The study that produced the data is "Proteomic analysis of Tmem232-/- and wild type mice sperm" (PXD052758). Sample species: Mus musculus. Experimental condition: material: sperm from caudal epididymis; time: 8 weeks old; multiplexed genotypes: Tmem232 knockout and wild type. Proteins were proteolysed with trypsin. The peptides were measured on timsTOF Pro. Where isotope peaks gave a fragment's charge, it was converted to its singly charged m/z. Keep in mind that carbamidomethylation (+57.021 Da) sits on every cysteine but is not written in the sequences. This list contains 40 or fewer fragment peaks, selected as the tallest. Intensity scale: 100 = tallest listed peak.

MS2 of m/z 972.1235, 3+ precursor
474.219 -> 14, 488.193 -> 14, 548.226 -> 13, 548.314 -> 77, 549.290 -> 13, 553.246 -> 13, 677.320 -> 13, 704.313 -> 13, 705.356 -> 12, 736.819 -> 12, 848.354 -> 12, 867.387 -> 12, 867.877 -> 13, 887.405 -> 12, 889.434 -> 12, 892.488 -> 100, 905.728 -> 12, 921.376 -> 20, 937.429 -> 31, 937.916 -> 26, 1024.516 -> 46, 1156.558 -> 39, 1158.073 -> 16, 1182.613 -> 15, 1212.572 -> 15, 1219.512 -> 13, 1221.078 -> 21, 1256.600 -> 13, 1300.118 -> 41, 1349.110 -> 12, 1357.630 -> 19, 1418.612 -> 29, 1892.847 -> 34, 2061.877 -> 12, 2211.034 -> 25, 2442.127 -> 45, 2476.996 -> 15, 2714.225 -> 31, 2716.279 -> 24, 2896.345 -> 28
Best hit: SLDSAETYSQHAQSLDGTMGSSIPLYR (very likely)
Modified residues: none
Elemental formula: C123H192N34O46S
Monoisotopic mass: 2913.3451 Da
Mass error: +1.2 ppm
Matched intensity: 64%
Backbone bonds with an ion: 12 of 26
Protein match: Sorbin and SH3 domain-containing protein 2 (Sorbs2, Q3UTJ2)
Position in protein: 130-156
Protein's organism: Mus musculus
Measured neutral mass: 2913.349 Da
Residues whose order the peaks leave open: S1-L2, S9-H11, A12-Q13, L15-M19, G20-I23, P24-R27
Ion assignments: 474.22 b5 | 548.31 y4 | 704.31 b7 | 705.36 y13^2 | 867.39 b8 | 892.49 y8 | 937.43 b18-18^2 | 937.92 b18-17^2 | 1024.52 y19^2 | 1156.56 y21^2 | 1212.57 y22-17^2 | 1219.51 b11 | 1221.08 y22^2 | 1256.60 y23^2 | 1300.12 y24^2 | 1349.11 y25-17^2 | 1357.63 y25^2 | 1418.61 b13 | 2061.88 b20-18 | 2211.03 y20 | 2714.23 y25